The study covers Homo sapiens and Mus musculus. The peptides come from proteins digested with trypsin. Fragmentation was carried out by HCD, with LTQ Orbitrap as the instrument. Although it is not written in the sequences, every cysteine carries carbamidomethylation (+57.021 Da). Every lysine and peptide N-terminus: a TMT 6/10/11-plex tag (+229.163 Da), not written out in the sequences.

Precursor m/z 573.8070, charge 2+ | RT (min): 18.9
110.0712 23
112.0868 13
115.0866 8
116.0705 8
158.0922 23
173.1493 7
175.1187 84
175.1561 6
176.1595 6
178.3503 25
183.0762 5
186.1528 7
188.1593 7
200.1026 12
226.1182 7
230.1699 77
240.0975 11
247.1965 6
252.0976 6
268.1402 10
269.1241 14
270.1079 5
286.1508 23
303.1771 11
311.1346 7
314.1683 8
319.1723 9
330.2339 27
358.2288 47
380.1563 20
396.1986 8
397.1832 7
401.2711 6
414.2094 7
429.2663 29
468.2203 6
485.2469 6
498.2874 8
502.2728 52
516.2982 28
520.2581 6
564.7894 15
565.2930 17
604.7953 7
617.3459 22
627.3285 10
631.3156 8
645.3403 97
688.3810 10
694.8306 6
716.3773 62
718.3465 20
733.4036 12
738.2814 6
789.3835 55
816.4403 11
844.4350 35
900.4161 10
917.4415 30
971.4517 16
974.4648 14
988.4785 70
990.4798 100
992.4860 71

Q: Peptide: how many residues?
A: It contains 8 residues.

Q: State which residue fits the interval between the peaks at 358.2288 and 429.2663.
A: A difference of 71.0375 is observed; it matches alanine (A), residue mass 71.0371.

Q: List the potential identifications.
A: QASEAQQR
Estimated confidence: 0.99
Also possible: nothing close

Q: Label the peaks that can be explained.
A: y1 at 175.12; y2 at 303.18; y4 at 502.27; y5 at 631.32; y6 at 718.35; y7 at 789.38; b1 at 358.23; b2 at 429.27; b3 at 516.30; b4 at 645.34; b5 at 716.38; b6 at 844.44; y1-NH3 at 158.09; y2-NH3 at 286.15; y3-NH3 at 414.21; y4-NH3 at 485.25; b3-H2O at 498.29; b4-H2O at 627.33; a1 at 330.23; a2 at 401.27; a4 at 617.35; a5 at 688.38; a6 at 816.44; p-NH3^2 at 565.29; internal AQ at 200.10; R-NH3 immonium at 112.09; whole tag at 230.17

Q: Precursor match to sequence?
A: Against the calculated m/z of 573.8069, the error is +0.2 ppm.

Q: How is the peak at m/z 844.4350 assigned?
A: The ion at m/z 844.4350 is b6, corresponding to the first 6 residues (QASEAQ), charge 1+.

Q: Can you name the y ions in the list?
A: y1, y2, y4, y5, y6 and y7.

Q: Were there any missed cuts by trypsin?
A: None present.